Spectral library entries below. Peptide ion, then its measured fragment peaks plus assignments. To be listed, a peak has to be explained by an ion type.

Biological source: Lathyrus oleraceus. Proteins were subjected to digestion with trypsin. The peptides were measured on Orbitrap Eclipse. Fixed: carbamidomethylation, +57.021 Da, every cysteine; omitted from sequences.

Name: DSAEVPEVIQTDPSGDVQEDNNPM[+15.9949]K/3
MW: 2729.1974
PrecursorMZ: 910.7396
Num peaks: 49
185.056 181 b2-H2O+
201.087 252 AE internal
203.066 75 b2+
227.103 346 PE internal
229.118 77 EV internal
242.150 88 IQ internal
256.093 487 b3-H2O+
274.104 102 b3+
288.120 130 SAE internal
300.156 86 AEV internal
326.171 668 EVP internal
327.205 94 y3-CH4SO+
357.141 195 DPSG internal
375.152 120 a4+
385.135 146 b4-H2O+
391.201 426 y3+
403.147 999 b4+
439.256 243 PEVI internal
474.221 112 a5+
484.204 128 b5-H2O+
502.216 423 b5+
505.244 73 y4+
567.315 241 PEVIQ internal
619.289 160 y5+
668.360 119 PEVIQT internal
670.312 76 y6-CH4SO+
691.814 105 y13-CH4SO++
715.307 116 y13-NH3++
723.813 631 y13++
734.317 150 y6+
827.376 191 b8+
863.356 252 y7+
886.879 160 y16-H2O++
927.423 108 y8-CH4SO+
940.465 90 b9+
974.396 99 y8-NH3+
991.419 360 y8+
1026.482 80 y9-CH4SO+
1090.488 148 y9+
1105.991 94 y20-H2O++
1106.494 155 y20-NH3++
1115.005 265 y20++
1262.538 211 y11+
1285.563 89 y12-CH4SO+
1349.579 89 y12+
1382.614 316 y13-CH4SO+
1446.615 579 y13+
1561.649 113 y14+
1662.693 100 y15+
Confidence: 99%